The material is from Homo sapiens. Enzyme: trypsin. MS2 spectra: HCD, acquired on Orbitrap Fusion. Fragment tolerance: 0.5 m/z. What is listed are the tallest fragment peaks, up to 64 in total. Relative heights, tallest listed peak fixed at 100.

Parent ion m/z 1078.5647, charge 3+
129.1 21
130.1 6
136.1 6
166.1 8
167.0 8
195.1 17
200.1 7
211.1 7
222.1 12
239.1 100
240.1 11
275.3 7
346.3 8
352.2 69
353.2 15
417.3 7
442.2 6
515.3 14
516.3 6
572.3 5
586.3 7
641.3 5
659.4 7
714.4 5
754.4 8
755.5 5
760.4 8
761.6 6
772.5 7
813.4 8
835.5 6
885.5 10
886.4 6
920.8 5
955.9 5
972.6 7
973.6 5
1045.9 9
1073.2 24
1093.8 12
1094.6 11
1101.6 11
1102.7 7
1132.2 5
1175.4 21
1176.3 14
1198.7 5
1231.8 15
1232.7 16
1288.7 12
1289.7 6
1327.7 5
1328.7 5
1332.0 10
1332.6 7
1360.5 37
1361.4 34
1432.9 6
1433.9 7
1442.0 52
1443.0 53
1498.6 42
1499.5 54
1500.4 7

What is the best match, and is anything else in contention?
THLYGSLLYYLQIAQRPDEPDTLEAAKK
Reliability: 99%

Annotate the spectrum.
y2 = 275.3; y3 = 346.3; y4 = 417.3; y7 = 760.4; y9 = 972.6; y10 = 1101.6; y19++ = 1093.8; y20++ = 1175.4; y21++ = 1231.8; y23++ = 1332.0; y24++ = 1360.5; y25++ = 1442.0; y26++ = 1498.6; b2 = 239.1; b3 = 352.2; b4 = 515.3; b5 = 572.3; b7 = 772.5; b8 = 885.5; y1-H2O = 129.1; y11-H2O = 1198.7; y25-H2O++ = 1432.9; b2-NH3 = 222.1; b7-H2O = 754.4; a2 = 211.1; imm Y = 136.1; b3 iso1 = 353.2; b4 iso1 = 516.3; b8 iso1 = 886.4; y10 iso1 = 1102.7

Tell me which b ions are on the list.
b2, b3, b4, b5, b7 and b8.

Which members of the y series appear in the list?
y2, y3, y4, y7, y9, y10, y19, y20, y21, y23, y24, y25 and y26.

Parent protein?
Nuclear pore complex protein Nup205 (NUP205, Q92621), residues 1419 to 1446.